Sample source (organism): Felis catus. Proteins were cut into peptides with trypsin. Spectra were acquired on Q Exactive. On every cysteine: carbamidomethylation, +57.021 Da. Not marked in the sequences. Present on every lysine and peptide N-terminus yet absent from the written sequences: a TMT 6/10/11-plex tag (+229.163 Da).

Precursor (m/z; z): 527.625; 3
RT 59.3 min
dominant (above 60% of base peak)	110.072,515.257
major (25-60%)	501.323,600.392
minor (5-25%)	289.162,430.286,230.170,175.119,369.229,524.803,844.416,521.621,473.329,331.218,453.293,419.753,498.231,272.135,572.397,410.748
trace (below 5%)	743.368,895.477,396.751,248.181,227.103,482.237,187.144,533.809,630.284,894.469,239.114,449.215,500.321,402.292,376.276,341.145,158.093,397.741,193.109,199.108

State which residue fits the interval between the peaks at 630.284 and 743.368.
A difference of 113.084 is observed; it matches leucine or isoleucine (L/I), residue mass 113.084.

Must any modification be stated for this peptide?
No, none to report.

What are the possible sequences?
TVAVHTLDPENR
Estimated probability: 0.99

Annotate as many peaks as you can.
mz,ion
110.072,immonium H
158.093,y1-NH3
175.119,y1
199.108,internal PE-CO
227.103,internal PE
230.170,cleaved tag
239.114,internal HT
272.135,y2-NH3
289.162,y2
331.218,b1
341.145,internal PEN
369.229,b5++
402.292,a2
410.748,b6-H2O++
419.753,b6++
430.286,b2
473.329,a3
482.237,y8-H2O++
498.231,y4-NH3
501.323,b3
515.257,y4
521.621,prec-H2O+++
524.803,b8-H2O++
533.809,b8++
572.397,a4
600.392,b4
630.284,y5
743.368,y6
844.416,y7